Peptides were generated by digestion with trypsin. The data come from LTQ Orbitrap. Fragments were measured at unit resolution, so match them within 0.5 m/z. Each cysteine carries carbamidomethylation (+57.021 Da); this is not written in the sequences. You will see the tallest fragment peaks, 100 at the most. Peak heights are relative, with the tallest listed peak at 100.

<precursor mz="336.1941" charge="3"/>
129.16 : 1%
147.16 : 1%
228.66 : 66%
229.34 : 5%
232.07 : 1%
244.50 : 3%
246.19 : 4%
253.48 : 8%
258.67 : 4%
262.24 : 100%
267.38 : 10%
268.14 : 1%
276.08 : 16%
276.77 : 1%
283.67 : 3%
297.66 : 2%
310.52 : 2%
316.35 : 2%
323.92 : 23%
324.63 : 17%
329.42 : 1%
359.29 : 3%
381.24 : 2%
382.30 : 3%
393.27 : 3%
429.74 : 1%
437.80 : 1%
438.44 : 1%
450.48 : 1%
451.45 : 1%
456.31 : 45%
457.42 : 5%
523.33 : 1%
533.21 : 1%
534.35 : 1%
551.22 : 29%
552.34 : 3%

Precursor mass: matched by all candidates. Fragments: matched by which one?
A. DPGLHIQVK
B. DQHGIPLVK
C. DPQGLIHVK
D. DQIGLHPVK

The answer is B, DQHGIPLVK. b and y ions matched: 4 for A, 12 for B, 3 for C and 6 for D.

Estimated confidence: very high
Annotated peaks:
228.66	y4++
246.19	y2
267.38	b5-H2O++
276.08	b5++
324.63	b6++
359.29	y3
382.30	y7++
456.31	y4
457.42	y4 isotope
551.22	b5
552.34	b5 isotope